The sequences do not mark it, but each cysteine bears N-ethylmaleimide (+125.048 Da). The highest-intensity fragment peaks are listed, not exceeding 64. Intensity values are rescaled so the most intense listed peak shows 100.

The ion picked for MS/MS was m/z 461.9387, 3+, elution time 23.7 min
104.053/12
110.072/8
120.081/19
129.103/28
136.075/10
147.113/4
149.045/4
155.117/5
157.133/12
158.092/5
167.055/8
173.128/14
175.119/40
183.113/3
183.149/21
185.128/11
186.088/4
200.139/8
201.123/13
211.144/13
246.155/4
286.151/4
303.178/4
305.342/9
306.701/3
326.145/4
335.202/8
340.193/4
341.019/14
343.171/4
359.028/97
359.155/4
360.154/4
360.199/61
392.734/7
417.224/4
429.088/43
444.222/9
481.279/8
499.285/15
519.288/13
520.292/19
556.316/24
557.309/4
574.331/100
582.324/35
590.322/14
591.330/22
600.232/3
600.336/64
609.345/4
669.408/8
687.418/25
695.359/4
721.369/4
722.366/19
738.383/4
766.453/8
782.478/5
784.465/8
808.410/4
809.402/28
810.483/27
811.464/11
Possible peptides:
  KLAADTPLLTGQR [very high, 98%]
Mods: none; Elemental formula: C60H106N18O19; Calculated monoisotopic mass: 1382.7882 Da; Explained intensity: 54%; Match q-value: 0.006
Peaks accounted for:
104.053/12 (unassigned)
110.072/8 (unassigned)
120.081/19 (unassigned)
129.103/28 (unassigned)
136.075/10 (unassigned)
147.113/4 (unassigned)
149.045/4 (unassigned)
155.117/5 (unassigned)
157.133/12 (internal LA-CO)
158.092/5 (y1-NH3)
167.055/8 (unassigned)
173.128/14 (unassigned)
175.119/40 (y1)
183.113/3 (unassigned)
183.149/21 (internal PL-CO)
185.128/11 (internal LA)
186.088/4 (internal GQ)
200.139/8 (unassigned)
201.123/13 (unassigned)
211.144/13 (internal PL)
246.155/4 (unassigned)
286.151/4 (y2-NH3)
303.178/4 (y2)
305.342/9 (unassigned)
306.701/3 (unassigned)
326.145/4 (unassigned)
335.202/8 (y6-H2O 2+)
340.193/4 (b7-H2O 2+)
341.019/14 (unassigned)
343.171/4 (y3-NH3)
359.028/97 (unassigned)
359.155/4 (internal AADT)
360.154/4 (unassigned)
360.199/61 (y3)
392.734/7 (y7 2+)
417.224/4 (unassigned)
429.088/43 (unassigned)
444.222/9 (y4-NH3)
481.279/8 (b5-H2O)
499.285/15 (b5)
519.288/13 (unassigned)
520.292/19 (unassigned)
556.316/24 (y5-H2O)
557.309/4 (y5-NH3)
574.331/100 (y5)
582.324/35 (b6-H2O)
590.322/14 (unassigned)
591.330/22 (unassigned)
600.232/3 (unassigned)
600.336/64 (b6)
609.345/4 (unassigned)
669.408/8 (y6-H2O)
687.418/25 (y6)
695.359/4 (unassigned)
721.369/4 (unassigned)
722.366/19 (unassigned)
738.383/4 (unassigned)
766.453/8 (y7-H2O)
782.478/5 (a8)
784.465/8 (y7)
808.410/4 (unassigned)
809.402/28 (unassigned)
810.483/27 (b8)
811.464/11 (unassigned)

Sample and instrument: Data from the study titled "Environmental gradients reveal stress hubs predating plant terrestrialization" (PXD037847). The sample: organism: Mesotaenium endlicherianum; medium: Woods Hole medium; time: 23 days growth; setting: 22 °C, 70-80 µmol photons m-2 s-1. Digest: trypsin. Fragmentation by HCD; spectra measured on Q Exactive HF.